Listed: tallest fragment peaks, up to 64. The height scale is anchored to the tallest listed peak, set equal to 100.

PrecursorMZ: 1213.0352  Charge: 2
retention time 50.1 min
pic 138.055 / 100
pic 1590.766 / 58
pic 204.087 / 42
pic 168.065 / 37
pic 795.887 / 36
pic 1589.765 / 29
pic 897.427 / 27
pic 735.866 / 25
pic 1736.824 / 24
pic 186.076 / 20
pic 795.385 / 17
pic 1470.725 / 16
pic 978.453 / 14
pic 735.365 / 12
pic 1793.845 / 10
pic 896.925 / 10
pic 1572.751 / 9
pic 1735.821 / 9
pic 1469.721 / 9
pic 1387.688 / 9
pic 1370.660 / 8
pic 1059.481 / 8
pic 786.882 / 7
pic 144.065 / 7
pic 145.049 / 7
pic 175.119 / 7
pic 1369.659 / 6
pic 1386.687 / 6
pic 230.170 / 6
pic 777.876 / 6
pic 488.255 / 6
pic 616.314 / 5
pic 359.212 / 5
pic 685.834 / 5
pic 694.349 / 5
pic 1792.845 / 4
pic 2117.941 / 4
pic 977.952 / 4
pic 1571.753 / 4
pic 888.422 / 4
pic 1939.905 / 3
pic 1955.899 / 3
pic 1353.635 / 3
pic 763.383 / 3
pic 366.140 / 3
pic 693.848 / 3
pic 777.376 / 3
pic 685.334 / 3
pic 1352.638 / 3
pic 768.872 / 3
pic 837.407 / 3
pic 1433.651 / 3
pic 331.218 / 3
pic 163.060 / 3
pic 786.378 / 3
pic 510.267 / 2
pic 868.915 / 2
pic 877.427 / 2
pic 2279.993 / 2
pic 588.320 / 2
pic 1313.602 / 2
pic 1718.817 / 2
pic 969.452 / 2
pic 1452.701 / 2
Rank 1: (tmt)-EEQFN(HexNAc2Hex3Fuc1)STFR
Match probability: 90%
Modifications: a TMT 6/10/11-plex tag on the N-terminus and an N-glycan of composition HexNAc2Hex3Fuc1 on N5; Chemical formula: C98[13C]4H158N17[15N]O49; Calculated mass: 2424.0530 Da; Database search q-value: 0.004; Species: Homo sapiens; Neutral mass: 2424.056 Da
Peak labels:
175.119 → y(1) +R
510.267 → y(4) +STF
359.212 → b(1) +(tmt)-E
488.255 → b(2) +E
616.314 → b(3) +Q
763.383 → b(4) +F
877.427 → b(5) +N
331.218 → a(1)
588.320 → a(3)
138.055 → ox HexNAc fragment
144.065 → ox HexNAc fragment
168.065 → ox HexNAc-2H2O
186.076 → ox HexNAc-H2O
204.087 → ox HexNAc
366.140 → ox HexHexNAc
693.848 → Y0 2+
795.385 → Y1 2+
896.925 → Y2 2+
977.952 → Y3 2+
1386.687 → Y0
1589.765 → Y1
1735.821 → Y1+Fuc
1792.845 → Y2
230.170 → whole tag
694.349 → Y0 2+ 13C
1387.688 → Y0 13C

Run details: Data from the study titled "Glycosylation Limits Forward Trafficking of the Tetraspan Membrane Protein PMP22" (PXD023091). Organism(s): Homo sapiens. HEK293 cells transfected with myc-PMP22 variants; anti-myc co-IP from CHAPS lysates, chloroform/methanol precipitation, trypsin digestion, TMT 6-plex labelling; MudPIT LC-MS/MS on Q Exactive HF or Exploris 480, DDA HCD. Sample details: strain: HEK293; material: cell lysate; treatment: anti-myc co-immunoprecipitation (PMP22 bait); extract: anti-myc immunoprecipitate; method: TMT 6-plex, MudPIT LC-MS/MS. For digestion, trypsin was used. The peptide ions were fragmented by HCD.